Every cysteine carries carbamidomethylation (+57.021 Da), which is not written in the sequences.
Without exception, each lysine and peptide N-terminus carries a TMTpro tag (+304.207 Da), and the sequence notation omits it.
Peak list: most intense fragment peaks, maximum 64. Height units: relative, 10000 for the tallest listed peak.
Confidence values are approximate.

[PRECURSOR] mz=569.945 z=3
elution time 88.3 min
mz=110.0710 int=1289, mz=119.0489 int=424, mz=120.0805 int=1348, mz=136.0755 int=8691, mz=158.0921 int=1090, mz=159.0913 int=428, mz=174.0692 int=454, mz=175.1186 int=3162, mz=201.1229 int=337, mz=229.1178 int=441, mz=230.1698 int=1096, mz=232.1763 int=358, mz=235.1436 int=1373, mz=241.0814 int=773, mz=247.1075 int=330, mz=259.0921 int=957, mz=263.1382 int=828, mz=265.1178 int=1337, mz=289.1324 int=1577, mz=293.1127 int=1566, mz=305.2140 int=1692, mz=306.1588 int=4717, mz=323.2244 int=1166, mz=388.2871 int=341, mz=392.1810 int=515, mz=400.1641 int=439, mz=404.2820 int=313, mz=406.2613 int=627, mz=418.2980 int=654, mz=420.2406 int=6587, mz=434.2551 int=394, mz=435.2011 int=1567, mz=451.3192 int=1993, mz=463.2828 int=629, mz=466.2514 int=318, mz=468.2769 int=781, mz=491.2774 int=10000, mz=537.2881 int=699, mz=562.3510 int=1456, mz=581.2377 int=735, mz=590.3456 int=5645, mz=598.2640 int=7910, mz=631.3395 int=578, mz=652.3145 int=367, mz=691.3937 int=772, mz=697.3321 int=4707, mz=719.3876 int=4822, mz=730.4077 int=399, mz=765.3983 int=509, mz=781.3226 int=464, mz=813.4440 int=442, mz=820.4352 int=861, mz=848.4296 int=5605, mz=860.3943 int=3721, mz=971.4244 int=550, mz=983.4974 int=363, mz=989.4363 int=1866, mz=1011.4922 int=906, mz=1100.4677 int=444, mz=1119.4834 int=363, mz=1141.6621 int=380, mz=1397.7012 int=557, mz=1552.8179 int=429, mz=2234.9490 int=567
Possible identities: {"N[+0.9840]AVEEYVYEMR": "confident"}
Calculated mass: 1706.8146 Da | Matched intensity: 83% | Backbone bonds with an ion: 10 of 10 | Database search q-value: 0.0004 | Protein: Heat shock 70 kDa protein 4 (Hspa4, Q61316) | Residues: 620-630 | Species: Mus musculus | Precursor neutral mass: 1706.813 Da | Stretches of unproven order: none
Fragment ions:
b2 491.2774
immonium Y 136.0755
y4 598.2640
b1 420.2406
b3 590.3456
b5 848.4296
b4 719.3876
y2 306.1588
y5 697.3321
y6 860.3943
y1 175.1186
y7 989.4363
intact tag 305.2140
y2-NH3 289.1324
y3 435.2011
internal EY 293.1127
a3 562.3510
internal YV-CO 235.1436
internal EY-CO 265.1178
y1-NH3 158.0921
internal EE 259.0921
b6 1011.4922
a5 820.4352
internal YV 263.1382
internal EE-H2O 241.0814
a4 691.3937
y4-NH3 581.2377
a2 463.2828
y7-H2O 971.4244
internal EYV 392.1810
y8-H2O 1100.4677
internal VE 229.1178
a6 983.4974
internal VE-CO 201.1229

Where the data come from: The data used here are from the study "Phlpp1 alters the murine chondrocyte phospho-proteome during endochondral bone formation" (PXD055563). The origin of the sample is Mus musculus. Recorded for this sample: material: chondrocytes; extract: total protein (unenriched); fraction: 09. Protease: trypsin. Measurements were performed with Orbitrap Fusion Lumos as the instrument.